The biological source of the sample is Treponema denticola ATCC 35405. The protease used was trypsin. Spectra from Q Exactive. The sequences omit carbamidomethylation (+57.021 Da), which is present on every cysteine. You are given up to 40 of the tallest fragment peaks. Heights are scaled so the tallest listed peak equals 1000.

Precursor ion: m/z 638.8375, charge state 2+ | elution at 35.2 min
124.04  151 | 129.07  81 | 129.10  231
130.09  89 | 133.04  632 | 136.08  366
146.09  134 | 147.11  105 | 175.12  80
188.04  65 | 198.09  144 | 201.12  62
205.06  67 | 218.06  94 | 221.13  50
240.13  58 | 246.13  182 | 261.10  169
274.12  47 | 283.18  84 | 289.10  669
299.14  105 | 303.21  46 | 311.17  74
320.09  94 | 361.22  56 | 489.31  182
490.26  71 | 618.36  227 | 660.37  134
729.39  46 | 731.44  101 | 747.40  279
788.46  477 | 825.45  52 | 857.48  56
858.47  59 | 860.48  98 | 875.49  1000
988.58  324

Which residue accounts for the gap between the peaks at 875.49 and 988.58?
The difference is 113.09, which corresponds to leucine or isoleucine (L/I), residue mass 113.08.

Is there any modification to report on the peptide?
Negative.

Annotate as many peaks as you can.
129.07 = b(2) | 129.10 = y(1)-18 | 130.09 = y(1)-17 | 133.04 = immonium C(cam) | 147.11 = y(1) | 201.12 = int. LS | 218.06 = int. GC | 246.13 = int. CL-28 | 261.10 = a(3) | 274.12 = int. CL | 289.10 = b(3) | 303.21 = y(2) | 489.31 = y(4) | 618.36 = y(5) | 731.44 = y(6) | 788.46 = y(7) | 857.48 = y(8)-18 | 858.47 = y(8)-17 | 875.49 = y(8) | 988.58 = y(9)

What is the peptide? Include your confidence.
AGCLSGIESVRK
Match probability: 0.99

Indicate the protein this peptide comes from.
UPF0339 protein TDE_0826 (TDE_0826, Q73PH3), residues 37 to 48.

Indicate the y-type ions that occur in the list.
y1, y2, y4, y5, y6, y7, y8 and y9.